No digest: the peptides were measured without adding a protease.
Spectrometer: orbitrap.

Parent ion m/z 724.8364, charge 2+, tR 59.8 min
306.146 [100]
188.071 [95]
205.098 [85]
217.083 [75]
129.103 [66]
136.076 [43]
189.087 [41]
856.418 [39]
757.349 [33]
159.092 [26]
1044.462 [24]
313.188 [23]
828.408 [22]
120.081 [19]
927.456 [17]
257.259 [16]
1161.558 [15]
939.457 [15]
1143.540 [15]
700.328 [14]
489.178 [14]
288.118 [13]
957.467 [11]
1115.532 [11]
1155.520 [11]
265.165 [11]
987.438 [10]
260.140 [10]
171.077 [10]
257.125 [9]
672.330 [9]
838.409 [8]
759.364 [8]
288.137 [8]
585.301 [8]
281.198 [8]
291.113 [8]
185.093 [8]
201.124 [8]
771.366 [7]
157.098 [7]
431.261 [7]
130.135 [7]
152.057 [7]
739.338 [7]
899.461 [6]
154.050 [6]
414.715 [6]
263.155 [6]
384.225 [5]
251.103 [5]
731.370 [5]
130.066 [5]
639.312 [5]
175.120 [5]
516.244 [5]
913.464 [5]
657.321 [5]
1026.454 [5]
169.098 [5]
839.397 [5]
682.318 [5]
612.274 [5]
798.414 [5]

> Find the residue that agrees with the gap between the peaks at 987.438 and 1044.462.
The observed gap, 57.024, agrees with the residue mass of glycine (G), 57.021.

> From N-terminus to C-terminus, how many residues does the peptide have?
Its length is 14 residues.

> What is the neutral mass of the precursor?
Computed: 1447.658 Da. Method: (m/z − 1.00728) × 2.

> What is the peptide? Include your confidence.
SEAPSKGSQDGVTW (confident, 99%)

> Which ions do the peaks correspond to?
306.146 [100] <y_2>
188.071 [95] <none>
205.098 [85] <y_1>
217.083 [75] <b_2>
129.103 [66] <none>
136.076 [43] <none>
189.087 [41] <a_2>
856.418 [39] <none>
757.349 [33] <none>
159.092 [26] <imm(W)>
1044.462 [24] <b_11>
313.188 [23] <internal PSK>
828.408 [22] <none>
120.081 [19] <none>
927.456 [17] <none>
257.259 [16] <none>
1161.558 [15] <y_11>
939.457 [15] <none>
1143.540 [15] <b_12>
700.328 [14] <none>
489.178 [14] <none>
288.118 [13] <b_3>
957.467 [11] <none>
1115.532 [11] <a_12>
1155.520 [11] <none>
265.165 [11] <none>
987.438 [10] <b_10>
260.140 [10] <none>
171.077 [10] <none>
257.125 [9] <none>
672.330 [9] <none>
838.409 [8] <none>
759.364 [8] <none>
288.137 [8] <y_2-H2O>
585.301 [8] <internal PSKGSQ>
281.198 [8] <none>
291.113 [8] <none>
185.093 [8] <none>
201.124 [8] <none>
771.366 [7] <none>
157.098 [7] <none>
431.261 [7] <none>
130.135 [7] <none>
152.057 [7] <none>
739.338 [7] <none>
899.461 [6] <none>
154.050 [6] <none>
414.715 [6] <none>
263.155 [6] <none>
384.225 [5] <internal APSK>
251.103 [5] <none>
731.370 [5] <none>
130.066 [5] <none>
639.312 [5] <b_7-H2O>
175.120 [5] <none>
516.244 [5] <none>
913.464 [5] <none>
657.321 [5] <b_7>
1026.454 [5] <b_11-H2O>
169.098 [5] <none>
839.397 [5] <none>
682.318 [5] <none>
612.274 [5] <none>
798.414 [5] <none>

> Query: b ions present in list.
b2, b3, b7, b10, b11 and b12.

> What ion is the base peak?
At m/z 306.146: y_2, corresponding to the last 2 residues (TW), charge 1+.

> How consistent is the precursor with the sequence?
That is an error of +0.2 ppm, since the calculated m/z is 724.8362.

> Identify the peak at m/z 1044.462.
mz=1044.462; ion=b_11; description=the first 11 residues (SEAPSKGSQDG), charge 1+